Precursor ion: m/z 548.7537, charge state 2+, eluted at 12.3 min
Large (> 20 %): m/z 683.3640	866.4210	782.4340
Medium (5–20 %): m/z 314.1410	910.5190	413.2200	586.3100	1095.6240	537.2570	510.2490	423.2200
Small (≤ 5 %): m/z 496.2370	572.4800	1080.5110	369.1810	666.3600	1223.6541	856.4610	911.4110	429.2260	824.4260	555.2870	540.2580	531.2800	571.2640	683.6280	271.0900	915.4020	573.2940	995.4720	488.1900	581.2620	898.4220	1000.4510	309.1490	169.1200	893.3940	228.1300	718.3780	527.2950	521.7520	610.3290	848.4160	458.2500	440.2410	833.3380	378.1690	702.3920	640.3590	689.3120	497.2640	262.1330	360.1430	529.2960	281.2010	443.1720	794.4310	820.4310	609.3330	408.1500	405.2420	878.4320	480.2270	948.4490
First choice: TEEQVSEFK
How sure: fair, 80%
Peak annotations: 360.14: b3, 423.22: y3, 488.19: b4, 510.25: y4, 540.26: parent-NH3²⁺, 609.33: y5, 848.42: y7-H2O, 866.42: y7, 995.47: y8

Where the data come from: Material from Periconia digitata was analysed. Sample details: strain: Y3 (CNCM I-4278); material: mycelium. The proteins had been digested by trypsin. Data were collected on timsTOF Pro.